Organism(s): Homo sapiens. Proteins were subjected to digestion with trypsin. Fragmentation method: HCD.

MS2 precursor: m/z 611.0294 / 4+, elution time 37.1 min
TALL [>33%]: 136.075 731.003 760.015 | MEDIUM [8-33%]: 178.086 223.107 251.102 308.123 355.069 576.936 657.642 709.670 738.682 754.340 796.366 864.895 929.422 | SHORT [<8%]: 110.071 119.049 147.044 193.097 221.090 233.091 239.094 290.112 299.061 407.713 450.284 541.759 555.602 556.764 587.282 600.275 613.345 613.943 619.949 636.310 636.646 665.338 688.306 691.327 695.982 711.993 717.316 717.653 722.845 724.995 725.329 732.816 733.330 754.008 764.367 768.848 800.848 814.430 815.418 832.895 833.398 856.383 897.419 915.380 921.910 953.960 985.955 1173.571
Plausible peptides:
* YSGYLEHM(+15.99)DRPFDSNYFRK	99%
Modified residues: oxidation on M8; Monoisotopic mass: 2440.0906 Da; Bonds covered: 13 of 18; Source protein: Inactive peptidyl-prolyl cis-trans isomerase FKBP6 (FKBP6, O75344); Residues: 61-79; Precursor neutral mass: 2440.088 Da; Order not fixed by the main ion series: P11-D13, S14-N15, F17-K19
Ions assigned: immonium H = 110.071; immonium Y = 136.075; GY-CO internal = 193.097; GY internal = 221.090; a_2 = 223.107; b_2-H2O = 233.091; b_2 = 251.102; b_3-H2O = 290.112; b_3 = 308.123; y_6(2+) = 407.713; y_3 = 450.284; y_13(3+) = 576.936; y_9(2+) = 587.282; y_4 = 613.345; y_14(3+) = 619.949; y_15(3+) = 657.642; y_10(2+) = 665.338; y_16(3+) = 711.993; y_11(2+) = 722.845; y_17(3+) = 731.003; y_18(3+) = 760.015; y_12-CH4SO(2+) = 764.367; y_12(2+) = 796.366; y_13-CH4SO(2+) = 832.895; y_13-CH4SO(2+) 13C = 833.398; y_13-NH3(2+) = 856.383; y_13(2+) = 864.895; y_14-CH4SO(2+) = 897.419; y_14(2+) = 929.422; y_15-CH4SO(2+) = 953.960; y_15(2+) = 985.955; y_9 = 1173.571